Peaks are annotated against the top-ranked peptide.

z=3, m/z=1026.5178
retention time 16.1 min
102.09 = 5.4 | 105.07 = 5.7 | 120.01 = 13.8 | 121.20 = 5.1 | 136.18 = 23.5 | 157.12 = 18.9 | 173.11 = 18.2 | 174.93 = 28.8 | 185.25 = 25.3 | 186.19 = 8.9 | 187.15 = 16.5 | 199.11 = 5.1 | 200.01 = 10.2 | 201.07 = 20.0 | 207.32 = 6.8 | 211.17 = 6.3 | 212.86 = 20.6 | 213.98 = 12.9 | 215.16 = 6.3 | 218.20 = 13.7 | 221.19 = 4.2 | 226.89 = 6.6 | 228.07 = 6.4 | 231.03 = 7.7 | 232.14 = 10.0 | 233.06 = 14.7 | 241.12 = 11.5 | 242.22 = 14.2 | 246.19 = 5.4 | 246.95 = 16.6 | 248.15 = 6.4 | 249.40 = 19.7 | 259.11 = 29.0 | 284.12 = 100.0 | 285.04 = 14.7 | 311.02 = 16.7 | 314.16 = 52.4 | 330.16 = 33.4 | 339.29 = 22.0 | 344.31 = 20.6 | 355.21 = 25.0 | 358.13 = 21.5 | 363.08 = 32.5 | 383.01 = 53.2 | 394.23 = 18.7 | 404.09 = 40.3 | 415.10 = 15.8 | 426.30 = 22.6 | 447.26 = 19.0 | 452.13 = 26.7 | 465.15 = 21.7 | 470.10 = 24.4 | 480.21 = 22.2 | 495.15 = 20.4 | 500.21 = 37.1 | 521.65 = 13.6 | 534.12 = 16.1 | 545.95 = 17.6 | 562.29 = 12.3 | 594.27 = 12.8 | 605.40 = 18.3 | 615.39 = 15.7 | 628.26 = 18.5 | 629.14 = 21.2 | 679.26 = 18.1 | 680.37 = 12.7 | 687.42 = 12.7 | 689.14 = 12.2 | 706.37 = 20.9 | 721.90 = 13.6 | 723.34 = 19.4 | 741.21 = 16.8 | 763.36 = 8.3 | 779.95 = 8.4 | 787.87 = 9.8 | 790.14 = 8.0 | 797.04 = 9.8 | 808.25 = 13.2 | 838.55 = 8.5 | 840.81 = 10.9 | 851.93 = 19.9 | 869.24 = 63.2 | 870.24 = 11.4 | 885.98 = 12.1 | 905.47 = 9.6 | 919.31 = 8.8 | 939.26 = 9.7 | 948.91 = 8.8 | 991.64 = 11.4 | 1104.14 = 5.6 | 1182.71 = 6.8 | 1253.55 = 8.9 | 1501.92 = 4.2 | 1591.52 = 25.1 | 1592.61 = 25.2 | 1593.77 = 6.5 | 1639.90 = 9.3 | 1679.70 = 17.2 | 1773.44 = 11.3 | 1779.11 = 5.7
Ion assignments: 174.93: y1 | 363.08: y3 | 500.21: y4 | 628.26: y5 | 741.21: y6 | 869.24: y7 | 1182.71: y10 | 1253.55: y11 | 314.16: b3 | 948.91: b17 2+ | 723.34: y6-H2O | 689.14: b6-H2O | 415.10: a4 | 679.26: a6 | 157.12: a2 or y1-H2O | 120.01: Imm-F | 136.18: Imm-Y | 870.24: y7 isotope
First choice: LAEEYTFYPDAVSPLQASILQLQHGMR (0.90)
Molecular formula: C139H213N35O42S
Calculated mass: 3076.5328 Da
Explained intensity: 24%
Bond coverage: 9 of 26
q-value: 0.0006
Neutral mass: 3076.532 Da

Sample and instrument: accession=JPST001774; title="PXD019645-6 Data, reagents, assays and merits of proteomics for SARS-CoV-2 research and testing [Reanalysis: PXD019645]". enzyme=trypsin. MS instrument: Orbitrap Fusion Lumos. The fragment scans are low resolution (about ±0.5 m/z).